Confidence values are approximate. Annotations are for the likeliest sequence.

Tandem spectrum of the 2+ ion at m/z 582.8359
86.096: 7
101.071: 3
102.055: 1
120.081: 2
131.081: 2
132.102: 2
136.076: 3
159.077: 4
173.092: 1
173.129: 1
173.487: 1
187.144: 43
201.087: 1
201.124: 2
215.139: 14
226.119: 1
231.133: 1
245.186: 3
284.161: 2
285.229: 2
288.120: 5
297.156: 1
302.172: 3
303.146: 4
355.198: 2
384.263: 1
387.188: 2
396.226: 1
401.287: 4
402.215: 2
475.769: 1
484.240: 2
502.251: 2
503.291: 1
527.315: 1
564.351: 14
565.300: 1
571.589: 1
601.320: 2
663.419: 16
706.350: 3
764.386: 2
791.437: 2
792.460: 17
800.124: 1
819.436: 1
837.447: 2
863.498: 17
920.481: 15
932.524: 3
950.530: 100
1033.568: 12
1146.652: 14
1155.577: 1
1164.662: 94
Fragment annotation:
L/I immonium 86.096
E immonium 102.055
SA-CO internal 131.081
y1 132.102
Y immonium 136.076
SA internal 159.077
AE-CO internal 173.092
LS-CO internal 173.129
a2 187.144
AE internal 201.087
LS internal 201.124
b2 215.139
y2 245.186
b3-H2O 284.161
SAE internal 288.120
b3 302.172
b4-H2O 355.198
y3-NH3 384.263
SAEV internal 387.188
y3 401.287
y8²⁺ 475.769
b5-H2O 484.240
b5 502.251
y4 564.351
b6 601.320
y5 663.419
b7 764.386
y6 792.460
y7 863.498
b8 920.481
y8-H2O 932.524
y8 950.530
b9 1033.568
prec 1164.662
Leading candidate: TLSAEVYRIL
Probability correct: 99%
PTMs: none
Precursor mass error: +1.9 ppm
Matched intensity: 89%
Source protein: Nucleolar protein 11 (NOL11, Q9H8H0)
Residues: 104-113
Species: Homo sapiens
Measured neutral mass: 1163.657 Da

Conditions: Sample species: Homo sapiens. The sample: run type: fraction series; strain: SK-N-MC expressing HLA-A*02:01; material: cells; health: Ewing sarcoma; treatment: untreated; extract: HLA class I peptides (bb7.2 immunoprecipitation); fraction: 2. The analysis was done without digesting the sample with a protease. Recorded on Orbitrap Fusion.